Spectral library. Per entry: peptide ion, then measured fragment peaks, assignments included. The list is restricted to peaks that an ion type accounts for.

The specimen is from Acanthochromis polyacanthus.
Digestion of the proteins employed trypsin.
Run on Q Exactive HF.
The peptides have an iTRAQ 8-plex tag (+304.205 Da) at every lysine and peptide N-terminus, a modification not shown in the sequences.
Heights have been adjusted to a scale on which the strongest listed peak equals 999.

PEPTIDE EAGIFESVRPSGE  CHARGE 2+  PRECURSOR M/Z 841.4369
* 102.056 : 41 imm. E
* 112.087 : 42 imm. R-NH3
* 157.096 : 49 int. PS-CO
* 185.092 : 128 int. PS
* 389.168 : 280 y4
* 406.258 : 111 a1
* 434.253 : 999 b1
* 477.297 : 41 a2
* 505.288 : 234 b2
* 528.242 : 50 y5-NH3
* 545.271 : 53 y5
* 562.312 : 282 b3
* 647.401 : 57 a4
* 675.394 : 208 b4
* 731.368 : 254 y7
* 822.458 : 57 b5
* 860.418 : 121 y8
* 951.511 : 147 b6
* 1007.477 : 261 y9
* 1038.528 : 44 b7
* 1120.570 : 56 y10
* 1177.584 : 292 y11
* 1230.593 : 39 y12-H2O
* 1248.618 : 549 y12
* 1276.660 : 45 b9-NH3
How sure: near certain

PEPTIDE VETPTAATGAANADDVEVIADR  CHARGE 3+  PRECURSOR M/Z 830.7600
* 158.093 : 136 y1-NH3
* 175.119 : 999 y1
* 181.097 : 191 y3++
* 212.103 : 152 int. ATG-H2O
* 230.112 : 167 int. ATG
* 290.147 : 130 y2
* 361.183 : 396 y3
* 404.280 : 532 b1
* 474.268 : 329 y4
* 533.322 : 500 b2
* 573.337 : 264 y5
* 634.369 : 743 b3
* 702.379 : 364 y6
* 801.447 : 358 y7
* 814.464 : 247 b5-H2O
* 903.508 : 393 b6
* 916.474 : 325 y8
* 974.540 : 342 b7
* 1031.502 : 483 y9
* 1102.540 : 359 y10
* 1199.562 : 146 y11-NH3
* 1216.582 : 415 y11
* 1287.624 : 205 y12
How sure: near certain

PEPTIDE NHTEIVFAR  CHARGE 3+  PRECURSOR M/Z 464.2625
* 110.072 : 999 imm. H
* 112.087 : 48 imm. R-NH3
* 158.092 : 93 y1-NH3
* 175.119 : 320 y1
* 191.117 : 17 int. FA-CO
* 203.102 : 56 int. TE-CO
* 213.158 : 42 int. IV
* 219.113 : 25 int. FA
* 229.130 : 78 y2-NH3
* 231.097 : 71 int. TE
* 243.133 : 20 int. EI
* 246.156 : 45 y2
* 247.144 : 17 int. VF
* 342.205 : 13 int. EIV
* 344.182 : 51 int. TEI
* 376.197 : 71 y3-NH3
* 391.258 : 20 a1
* 393.224 : 100 y3
* 419.253 : 438 b1
* 492.292 : 172 y4
* 556.312 : 23 b2
* 605.375 : 164 y5
* 716.403 : 15 y6-H2O
* 734.418 : 130 y6
* 835.470 : 71 y7
How sure: near certain